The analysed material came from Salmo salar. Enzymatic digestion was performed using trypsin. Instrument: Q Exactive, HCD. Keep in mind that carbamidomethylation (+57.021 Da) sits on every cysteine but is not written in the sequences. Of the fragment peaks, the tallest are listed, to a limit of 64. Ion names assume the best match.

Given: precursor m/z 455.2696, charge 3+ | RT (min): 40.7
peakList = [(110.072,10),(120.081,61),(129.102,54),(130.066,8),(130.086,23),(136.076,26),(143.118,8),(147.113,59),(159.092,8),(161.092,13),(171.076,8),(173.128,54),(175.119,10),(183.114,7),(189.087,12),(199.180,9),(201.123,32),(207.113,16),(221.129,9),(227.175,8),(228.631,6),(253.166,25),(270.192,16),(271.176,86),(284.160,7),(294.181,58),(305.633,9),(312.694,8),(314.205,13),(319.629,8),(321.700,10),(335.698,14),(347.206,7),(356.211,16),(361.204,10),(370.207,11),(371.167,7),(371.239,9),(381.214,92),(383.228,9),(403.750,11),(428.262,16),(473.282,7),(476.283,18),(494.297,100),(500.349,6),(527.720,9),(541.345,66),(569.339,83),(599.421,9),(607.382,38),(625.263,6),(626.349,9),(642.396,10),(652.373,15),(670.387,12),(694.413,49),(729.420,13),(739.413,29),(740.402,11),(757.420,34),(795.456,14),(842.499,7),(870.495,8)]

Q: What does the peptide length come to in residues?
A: 12 residues in total.

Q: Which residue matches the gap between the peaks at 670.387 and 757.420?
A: Gap 87.033: serine (S), residue mass 87.032.

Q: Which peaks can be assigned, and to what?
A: 147.113: y1 +K, 294.181: y2 +F, 381.214: y3 +S, 494.297: y4 +L, 607.382: y5 +I, 694.413: y6 +S, 795.456: y7 +T, 270.192: b2 +IR, 228.631: b4^2 +EG, 569.339: b5 +I, 670.387: b6 +T, 335.698: b6^2, 757.420: b7 +S, 870.495: b8 +I, 129.102: y1-H2O, 130.086: y1-NH3, 476.283: y4-H2O, 253.166: b2-NH3, 652.373: b6-H2O, 739.413: b7-H2O, 370.207: b7-H2O^2, 371.239: a3, 541.345: a5, 642.396: a6, 729.420: a7, 161.092: internal-TS-CO, 171.076: internal-TS-H2O, 173.128: internal-SI-CO, 183.114: internal-SI-H2O, 189.087: internal-TS, 199.180: internal-IL-CO, 201.123: internal-SI, 227.175: internal-IL, 314.205: internal-SIL, 120.081: F immonium

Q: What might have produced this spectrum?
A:
1. IREGITSILSFK 0.99